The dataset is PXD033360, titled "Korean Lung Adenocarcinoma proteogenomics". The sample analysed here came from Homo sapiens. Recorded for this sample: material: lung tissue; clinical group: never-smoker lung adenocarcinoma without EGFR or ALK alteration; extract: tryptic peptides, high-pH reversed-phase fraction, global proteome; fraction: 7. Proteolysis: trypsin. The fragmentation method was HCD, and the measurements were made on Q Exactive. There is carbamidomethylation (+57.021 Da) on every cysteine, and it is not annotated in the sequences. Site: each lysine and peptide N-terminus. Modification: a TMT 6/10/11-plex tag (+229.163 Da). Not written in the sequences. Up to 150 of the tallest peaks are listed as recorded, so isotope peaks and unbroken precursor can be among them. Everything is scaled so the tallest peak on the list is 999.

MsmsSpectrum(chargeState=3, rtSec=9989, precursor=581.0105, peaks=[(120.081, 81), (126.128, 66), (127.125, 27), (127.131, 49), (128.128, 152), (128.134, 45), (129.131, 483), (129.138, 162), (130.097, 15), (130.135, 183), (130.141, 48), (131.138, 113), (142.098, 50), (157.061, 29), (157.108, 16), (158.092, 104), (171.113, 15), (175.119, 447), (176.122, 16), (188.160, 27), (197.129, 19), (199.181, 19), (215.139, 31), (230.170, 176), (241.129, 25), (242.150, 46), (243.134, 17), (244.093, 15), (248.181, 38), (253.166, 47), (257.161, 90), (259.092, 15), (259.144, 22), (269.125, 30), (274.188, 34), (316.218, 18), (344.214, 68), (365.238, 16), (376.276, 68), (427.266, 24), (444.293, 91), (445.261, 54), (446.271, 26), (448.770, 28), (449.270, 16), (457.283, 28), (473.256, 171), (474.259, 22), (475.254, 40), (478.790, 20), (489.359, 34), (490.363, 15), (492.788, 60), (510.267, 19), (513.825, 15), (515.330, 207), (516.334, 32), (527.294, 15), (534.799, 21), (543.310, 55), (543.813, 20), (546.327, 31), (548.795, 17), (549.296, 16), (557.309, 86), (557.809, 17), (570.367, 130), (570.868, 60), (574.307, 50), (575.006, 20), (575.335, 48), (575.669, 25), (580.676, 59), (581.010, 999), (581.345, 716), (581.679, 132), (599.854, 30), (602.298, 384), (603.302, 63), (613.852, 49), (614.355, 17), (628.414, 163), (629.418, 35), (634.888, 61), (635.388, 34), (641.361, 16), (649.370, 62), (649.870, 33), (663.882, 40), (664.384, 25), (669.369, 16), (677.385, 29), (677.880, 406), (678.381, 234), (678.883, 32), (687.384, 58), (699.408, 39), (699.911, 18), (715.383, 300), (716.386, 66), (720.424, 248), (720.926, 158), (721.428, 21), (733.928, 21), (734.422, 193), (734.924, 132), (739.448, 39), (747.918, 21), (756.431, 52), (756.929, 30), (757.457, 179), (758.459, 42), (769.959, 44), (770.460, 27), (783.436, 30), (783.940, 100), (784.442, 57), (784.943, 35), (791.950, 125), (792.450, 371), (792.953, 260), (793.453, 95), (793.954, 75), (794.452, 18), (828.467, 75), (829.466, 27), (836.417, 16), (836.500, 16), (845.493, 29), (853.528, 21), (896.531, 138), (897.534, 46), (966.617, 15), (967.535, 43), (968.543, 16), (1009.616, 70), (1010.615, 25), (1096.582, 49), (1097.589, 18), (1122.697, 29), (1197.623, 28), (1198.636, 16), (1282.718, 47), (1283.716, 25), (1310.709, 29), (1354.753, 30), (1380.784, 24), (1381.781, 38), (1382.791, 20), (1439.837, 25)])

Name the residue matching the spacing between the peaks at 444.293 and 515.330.
The interval measures 71.037 and matches alanine (A), residue mass 71.037.

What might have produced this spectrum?
NEELIREIAGLVR (99%)

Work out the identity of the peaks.
581.010 parent+++
581.345 parent+++ iso1
129.131 reporter
175.119 y1+
677.880 b10++
602.298 b3+
715.383 b4+
678.381 b10++ iso1
515.330 y5+
734.422 b11++
130.135 reporter
757.457 y7+
230.170 whole tag
473.256 b2+
628.414 y6+
129.138 reporter
128.128 reporter
896.531 y8-NH3+
581.679 parent+++ iso2
734.924 b11++ iso1
570.367 y10++
131.138 reporter
158.092 y1-NH3+
444.293 y4+
257.161 y2-NH3+
557.309 b7++
828.467 b5+
1009.616 y9-NH3+
344.214 b1+
716.386 b4+ iso1
126.128 reporter
603.302 b3+ iso1
649.370 b9++
634.888 y11++
570.868 y10++ iso1
492.788 b6++
687.384 a4+
445.261 a2+
574.307 a3+
127.131 reporter
1096.582 b7-NH3+
613.852 b8++
575.335 parent-NH3+++
130.141 reporter
242.150 internal IAG
897.534 y8-NH3+ iso1
128.134 reporter
967.535 b6-NH3+
758.459 y7+ iso1
739.448 y7-H2O+
699.408 y12++
1381.781 y12-NH3+ iso1
629.418 y6+ iso1
635.388 y11++ iso1
274.188 y2+
649.870 b9++ iso1
678.883 b10++ iso2
516.334 y5+ iso1
215.139 internal EL-CO
1354.753 b10+
1122.697 y10-NH3+
457.283 y8++
448.770 y8-NH3++
127.125 reporter
829.466 b5+ iso1
575.669 parent-NH3+++ iso1
1010.615 y9-NH3+ iso1
1380.784 y12-NH3+
427.266 y4-NH3+
474.259 b2+ iso1
1382.791 y12-NH3+ iso2
575.006 parent-H2O+++
699.911 y12++ iso1
316.218 a1+
1097.589 b7-NH3+ iso1
243.134 internal EL
614.355 b8++ iso1
557.809 b7++ iso1
548.795 b7-NH3++
549.296 b7-NH3++ iso1
968.543 b6-NH3+ iso1
449.270 y8-NH3++ iso1
176.122 y1+ iso1
669.369 b10-NH3++
157.108 y1-H2O+
259.092 internal EE
513.825 y9++
171.113 internal GL